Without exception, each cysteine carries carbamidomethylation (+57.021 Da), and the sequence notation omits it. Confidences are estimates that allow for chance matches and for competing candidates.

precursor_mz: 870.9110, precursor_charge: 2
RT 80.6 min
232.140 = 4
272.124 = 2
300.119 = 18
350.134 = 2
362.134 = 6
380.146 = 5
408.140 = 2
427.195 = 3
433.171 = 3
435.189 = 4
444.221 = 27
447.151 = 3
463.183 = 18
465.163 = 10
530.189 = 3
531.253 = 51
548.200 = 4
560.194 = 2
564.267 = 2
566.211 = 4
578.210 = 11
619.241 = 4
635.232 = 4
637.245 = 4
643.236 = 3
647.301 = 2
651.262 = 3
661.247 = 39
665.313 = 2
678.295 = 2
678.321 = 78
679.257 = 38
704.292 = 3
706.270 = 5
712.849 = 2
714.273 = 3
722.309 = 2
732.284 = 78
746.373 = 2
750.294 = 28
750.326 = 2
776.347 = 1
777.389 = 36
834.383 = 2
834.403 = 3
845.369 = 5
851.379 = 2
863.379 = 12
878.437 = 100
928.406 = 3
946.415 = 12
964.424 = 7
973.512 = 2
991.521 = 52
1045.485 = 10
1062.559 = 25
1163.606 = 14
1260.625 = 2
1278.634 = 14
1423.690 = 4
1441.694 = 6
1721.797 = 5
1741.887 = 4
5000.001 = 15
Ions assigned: 232.140 -> y2, 444.221 -> y4, 531.253 -> y5, 678.321 -> y6, 777.389 -> y7, 878.437 -> y8, 991.521 -> y9, 1062.559 -> y10, 1163.606 -> y11, 1278.634 -> y12, 1441.694 -> y13, 300.119 -> b3, 463.183 -> b4, 578.210 -> b5, 679.257 -> b6, 750.294 -> b7, 863.379 -> b8, 964.424 -> b9, 427.195 -> y4-NH3, 973.512 -> y9-H2O, 1260.625 -> y12-H2O, 1423.690 -> y13-H2O, 560.194 -> b5-H2O, 661.247 -> b6-H2O, 732.284 -> b7-H2O, 845.369 -> b8-H2O, 946.415 -> b9-H2O, 1045.485 -> b10-H2O, 272.124 -> a3, 435.189 -> a4, 651.262 -> a6, 350.134 -> GEY internal, 362.134 -> YDT-H2O internal, 380.146 -> YDT internal, 408.140 -> EYD internal, 465.163 -> GEYD internal
Suggested sequence: [+42.0106]-AGEYDTAITVFSPDGR
Chance of being right: 0.99
Calculated mass: 1739.8002 Da
Mass error: +4.1 ppm
Intensity explained: 89%
Backbone bonds with an ion: 11 of 15
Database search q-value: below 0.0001
Observed mass: 1739.807 Da
Stretches of unproven order: A1-E3, P13-D14, G15-R16

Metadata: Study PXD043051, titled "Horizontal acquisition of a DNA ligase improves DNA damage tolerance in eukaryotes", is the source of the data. Organism of origin: Adineta vaga. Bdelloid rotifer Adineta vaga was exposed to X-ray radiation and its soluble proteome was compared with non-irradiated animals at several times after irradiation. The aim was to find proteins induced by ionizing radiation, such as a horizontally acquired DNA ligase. Experimental condition: material: whole animal soluble protein extract. The proteins were cleaved with trypsin. These spectra were measured on timsTOF Pro.